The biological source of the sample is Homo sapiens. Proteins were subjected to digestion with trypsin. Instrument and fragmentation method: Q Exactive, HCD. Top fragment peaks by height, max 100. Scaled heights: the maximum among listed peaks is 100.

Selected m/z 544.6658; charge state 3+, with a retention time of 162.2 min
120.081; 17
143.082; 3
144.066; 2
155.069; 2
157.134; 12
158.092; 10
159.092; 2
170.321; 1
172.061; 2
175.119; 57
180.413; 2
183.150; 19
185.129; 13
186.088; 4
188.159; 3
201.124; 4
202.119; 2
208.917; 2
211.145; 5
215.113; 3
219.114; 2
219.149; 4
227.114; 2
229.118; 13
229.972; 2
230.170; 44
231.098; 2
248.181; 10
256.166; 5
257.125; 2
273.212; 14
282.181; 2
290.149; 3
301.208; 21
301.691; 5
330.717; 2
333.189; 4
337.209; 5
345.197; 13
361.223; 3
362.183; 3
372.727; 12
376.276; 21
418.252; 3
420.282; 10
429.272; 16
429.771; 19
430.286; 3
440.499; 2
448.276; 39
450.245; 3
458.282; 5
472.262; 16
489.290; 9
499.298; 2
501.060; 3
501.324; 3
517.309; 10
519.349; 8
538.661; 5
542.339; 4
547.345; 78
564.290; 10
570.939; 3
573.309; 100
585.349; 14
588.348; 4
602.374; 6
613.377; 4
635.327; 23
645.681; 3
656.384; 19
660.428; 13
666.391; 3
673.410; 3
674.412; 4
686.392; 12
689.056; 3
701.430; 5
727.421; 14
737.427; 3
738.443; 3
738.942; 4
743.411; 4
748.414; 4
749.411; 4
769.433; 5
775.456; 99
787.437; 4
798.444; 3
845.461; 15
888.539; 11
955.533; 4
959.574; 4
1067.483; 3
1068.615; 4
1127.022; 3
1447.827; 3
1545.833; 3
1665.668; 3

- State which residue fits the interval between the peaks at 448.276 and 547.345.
  Gap of 99.069 observed, consistent with residue mass 99.068 for valine (V).

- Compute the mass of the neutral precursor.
  Computed: 1630.976 Da. Method: (m/z − 1.00728) × 3.

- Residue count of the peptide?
  13 amino acid residues.

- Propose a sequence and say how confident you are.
  [TMT6plex]-AFVIDLAALASRR (confident, 99%)

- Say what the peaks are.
  y1 (175.12); y3 (418.25); y4 (489.29); y5 (602.37); y5²⁺ (301.69); y6 (673.41); y6²⁺ (337.21); y7²⁺ (372.73); y8²⁺ (429.27); y12²⁺ (666.39); b1 (301.21); b2 (448.28); b3 (547.35); b4 (660.43); b5 (775.46); b6 (888.54); b7 (959.57); y1-NH3 (158.09); y4-NH3 (472.26); y5-NH3 (585.35); y6-NH3 (656.38); y7-NH3 (727.42); y9-NH3 (955.53); y10-NH3 (1068.62); a1 (273.21); a2 (420.28); a3 (519.35); p-H2O³⁺ (538.66); int. AA (143.08); int. LA-CO (157.13); int. LA (185.13); int. ID-CO (201.12); int. ID (229.12); int. LAA (256.17); imm. F (120.08); tag ion (230.17)

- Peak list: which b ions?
  b1, b2, b3, b4, b5, b6 and b7.

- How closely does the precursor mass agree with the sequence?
  The deviation from the calculated m/z of 544.6647 is +2.1 ppm.

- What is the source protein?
  CCR4-NOT transcription complex subunit 1 (CNOT1, A5YKK6), residues 580 to 592.

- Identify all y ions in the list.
  y1, y3, y4, y5, y6, y7, y8 and y12.